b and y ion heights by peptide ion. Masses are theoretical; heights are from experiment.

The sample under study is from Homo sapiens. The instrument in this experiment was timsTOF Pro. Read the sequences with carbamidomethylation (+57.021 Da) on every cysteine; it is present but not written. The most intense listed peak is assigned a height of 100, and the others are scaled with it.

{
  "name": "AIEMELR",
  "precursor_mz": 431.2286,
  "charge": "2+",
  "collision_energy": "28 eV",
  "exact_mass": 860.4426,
  "mzs": [288.203,417.246,548.286,677.329,790.413],
  "intensities": [8.3,38.7,81.8,100.0,26.1],
  "label": ["y2","y3","y4","y5","y6"]
}

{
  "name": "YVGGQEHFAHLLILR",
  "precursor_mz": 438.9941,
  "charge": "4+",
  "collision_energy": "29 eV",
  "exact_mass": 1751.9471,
  "mzs": [288.203,382.761,401.287,491.813,495.227,514.371,560.343,627.455,688.893,745.915,764.514,835.551,918.410,982.620,1119.679,1248.721],
  "intensities": [23.2,75.4,34.5,7.4,20.7,100.0,34.5,71.4,29.1,19.9,24.4,62.5,9.4,28.8,12.8,6.7],
  "label": ["y2","y6^2","y3","y8^2","b9^2","y4","y9^2","y5","y11^2","y13^2","y6","y7","b8","y8","y9","y10"]
}

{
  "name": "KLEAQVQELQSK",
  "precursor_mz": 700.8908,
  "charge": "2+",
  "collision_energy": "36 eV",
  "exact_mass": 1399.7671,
  "mzs": [234.145,242.186,362.203,371.229,442.266,475.287,570.325,604.330,669.393,732.389,797.452,831.457,926.494,959.516,1030.553,1039.578,1159.595,1167.637,1254.669,1272.679],
  "intensities": [36.9,19.5,26.5,37.3,32.9,53.5,44.8,64.1,67.8,44.4,26.5,100.0,26.3,66.0,66.9,63.4,53.0,26.0,24.4,14.6],
  "label": ["y2","b2","y3","b3","b4","y4","b5","y5","b6","y6","b7","y7","b8","y8","y9","b9","y10","b10","b11","y11"]
}